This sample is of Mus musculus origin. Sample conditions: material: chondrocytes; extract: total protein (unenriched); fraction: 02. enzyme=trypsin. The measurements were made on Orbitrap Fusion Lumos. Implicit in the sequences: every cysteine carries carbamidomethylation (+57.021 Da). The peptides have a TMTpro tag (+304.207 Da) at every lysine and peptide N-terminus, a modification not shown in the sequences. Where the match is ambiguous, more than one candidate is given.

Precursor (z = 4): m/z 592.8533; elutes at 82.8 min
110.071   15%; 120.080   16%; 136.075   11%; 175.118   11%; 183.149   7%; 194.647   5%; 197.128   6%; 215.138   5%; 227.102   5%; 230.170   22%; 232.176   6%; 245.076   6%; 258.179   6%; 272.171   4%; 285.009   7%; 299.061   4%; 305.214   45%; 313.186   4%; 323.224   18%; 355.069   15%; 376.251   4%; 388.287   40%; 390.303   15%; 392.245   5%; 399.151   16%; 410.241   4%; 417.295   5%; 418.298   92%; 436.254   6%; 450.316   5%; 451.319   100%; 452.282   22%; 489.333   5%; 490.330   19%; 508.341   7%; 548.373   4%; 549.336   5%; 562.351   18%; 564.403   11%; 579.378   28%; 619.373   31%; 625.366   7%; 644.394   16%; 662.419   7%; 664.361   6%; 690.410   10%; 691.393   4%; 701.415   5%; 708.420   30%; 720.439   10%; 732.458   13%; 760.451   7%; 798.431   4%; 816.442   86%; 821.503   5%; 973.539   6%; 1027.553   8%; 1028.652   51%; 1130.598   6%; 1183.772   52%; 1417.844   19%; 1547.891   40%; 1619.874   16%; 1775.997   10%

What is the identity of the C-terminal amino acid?
Lysine, K.

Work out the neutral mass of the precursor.
2367.384 Da; that is (m/z − 1.00728) times 4.

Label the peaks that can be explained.
451.319 -> y1+ +K, 579.378 -> y2+ +Q, 708.420 -> y3+ +E, 821.503 -> y4+ +I, 720.439 -> y7++ +GKE, 418.298 -> b1+ +L, 644.394 -> b3+ +PE, 701.415 -> b4+ +G, 816.442 -> b5+ +D, 1547.891 -> b9+, 562.351 -> y2-NH3+, 690.410 -> y3-H2O+, 691.393 -> y3-NH3+, 798.431 -> b5-H2O+, 390.303 -> a1+, 227.102 -> internal PE, 399.151 -> internal PEGD, 490.330 -> internal GK, 619.373 -> internal GKE, 732.458 -> internal LGKE, 305.214 -> whole tag

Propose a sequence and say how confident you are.
LPEGDLGKEIEQK
Reliability: confident

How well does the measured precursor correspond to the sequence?
The calculated m/z is 592.8531, so the error is +0.4 ppm.

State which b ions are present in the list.
b1, b3, b4, b5 and b9.

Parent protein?
Eukaryotic translation initiation factor 5A-1 (Eif5a, P63242), residues 114 to 126.

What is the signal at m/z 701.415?
Identity of m/z 701.415: b4+ - the first 4 residues (LPEG), charge 1+.